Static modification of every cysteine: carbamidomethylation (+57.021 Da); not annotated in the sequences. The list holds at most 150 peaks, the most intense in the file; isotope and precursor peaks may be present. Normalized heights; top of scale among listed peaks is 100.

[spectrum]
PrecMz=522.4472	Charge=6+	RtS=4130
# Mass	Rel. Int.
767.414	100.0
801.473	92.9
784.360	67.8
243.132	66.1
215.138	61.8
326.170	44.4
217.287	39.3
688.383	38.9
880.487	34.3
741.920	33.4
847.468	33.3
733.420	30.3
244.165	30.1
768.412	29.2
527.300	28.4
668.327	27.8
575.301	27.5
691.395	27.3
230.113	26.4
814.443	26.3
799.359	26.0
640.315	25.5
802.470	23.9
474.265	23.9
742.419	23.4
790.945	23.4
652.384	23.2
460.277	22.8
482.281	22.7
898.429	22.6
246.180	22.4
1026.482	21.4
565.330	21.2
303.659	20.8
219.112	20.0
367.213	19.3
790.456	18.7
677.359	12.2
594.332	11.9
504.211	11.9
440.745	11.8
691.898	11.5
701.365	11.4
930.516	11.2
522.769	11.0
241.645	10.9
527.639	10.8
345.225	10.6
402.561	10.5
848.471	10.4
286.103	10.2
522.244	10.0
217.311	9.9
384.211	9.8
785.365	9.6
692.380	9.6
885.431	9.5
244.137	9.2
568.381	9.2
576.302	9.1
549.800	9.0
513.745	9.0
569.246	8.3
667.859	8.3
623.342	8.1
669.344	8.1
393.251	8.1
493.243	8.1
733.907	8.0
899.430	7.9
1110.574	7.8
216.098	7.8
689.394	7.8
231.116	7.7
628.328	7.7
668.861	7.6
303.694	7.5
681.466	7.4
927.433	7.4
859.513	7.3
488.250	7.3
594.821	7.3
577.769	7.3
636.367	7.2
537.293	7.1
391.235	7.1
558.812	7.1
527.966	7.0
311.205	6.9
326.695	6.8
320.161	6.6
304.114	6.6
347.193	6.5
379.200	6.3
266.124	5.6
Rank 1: TNGDGYKGLIHQPNTSKLPDLIN[Deamidated]GIHAVR, 80%
Precursor neutral mass: 3128.640 Da
Annotated peaks: 216.098 -> b2, 241.645 -> y4++, 326.695 -> y6++, 345.225 -> y3, 384.211 -> y7++, 402.561 -> y11+++, 440.745 -> y8++, 482.281 -> y4, 594.332 -> y11-H2O++, 594.821 -> y11-NH3++, 652.384 -> y6, 767.414 -> y7, 768.412 -> y7 M+1, 880.487 -> y8

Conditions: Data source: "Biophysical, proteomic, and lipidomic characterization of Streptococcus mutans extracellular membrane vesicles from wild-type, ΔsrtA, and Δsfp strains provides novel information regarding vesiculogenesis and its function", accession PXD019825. Source species: Streptococcus mutans serotype C. Recorded for this sample: material: cytoplasmic membrane; medium: Terleckyj defined medium; genotype: wild type. The protease here was trypsin. Instrument | Q Exactive HF.